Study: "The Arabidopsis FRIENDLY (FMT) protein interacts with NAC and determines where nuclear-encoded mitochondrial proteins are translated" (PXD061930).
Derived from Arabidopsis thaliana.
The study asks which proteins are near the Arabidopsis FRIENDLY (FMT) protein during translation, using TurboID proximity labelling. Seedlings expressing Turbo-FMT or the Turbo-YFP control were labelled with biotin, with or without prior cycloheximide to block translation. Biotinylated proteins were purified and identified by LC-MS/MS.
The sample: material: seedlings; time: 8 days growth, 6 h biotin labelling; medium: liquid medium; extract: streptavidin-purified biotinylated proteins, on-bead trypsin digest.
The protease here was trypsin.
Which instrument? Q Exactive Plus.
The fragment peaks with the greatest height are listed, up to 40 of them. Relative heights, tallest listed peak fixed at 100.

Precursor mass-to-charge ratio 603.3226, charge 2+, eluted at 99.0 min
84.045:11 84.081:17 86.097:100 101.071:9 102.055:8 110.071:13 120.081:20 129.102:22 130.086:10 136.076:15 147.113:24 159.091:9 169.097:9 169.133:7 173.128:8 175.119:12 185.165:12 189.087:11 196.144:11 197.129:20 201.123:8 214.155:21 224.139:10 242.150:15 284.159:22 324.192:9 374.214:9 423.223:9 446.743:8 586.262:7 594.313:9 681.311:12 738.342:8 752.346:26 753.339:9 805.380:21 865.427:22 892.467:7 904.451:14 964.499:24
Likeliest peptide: QLVLAEEFEK (0.99)
Molecular formula: C55H88N12O18
Monoisotopic mass: 1204.6340 Da
Precursor error: -2.7 ppm
Share of listed intensity explained: 60%
Assignments: 84.045 is immonium E-H2O; 84.081 is immonium K-NH3; 86.097 is immonium L/I; 101.071 is a1; 102.055 is immonium E; 120.081 is immonium F; 129.102 is y1-H2O; 130.086 is y1-NH3; 147.113 is y1; 214.155 is a2; 224.139 is b2-H2O; 242.150 is b2; 324.192 is b3-NH3; 423.223 is y3; 681.311 is y5; 752.346 is y6; 865.427 is y7; 964.499 is y8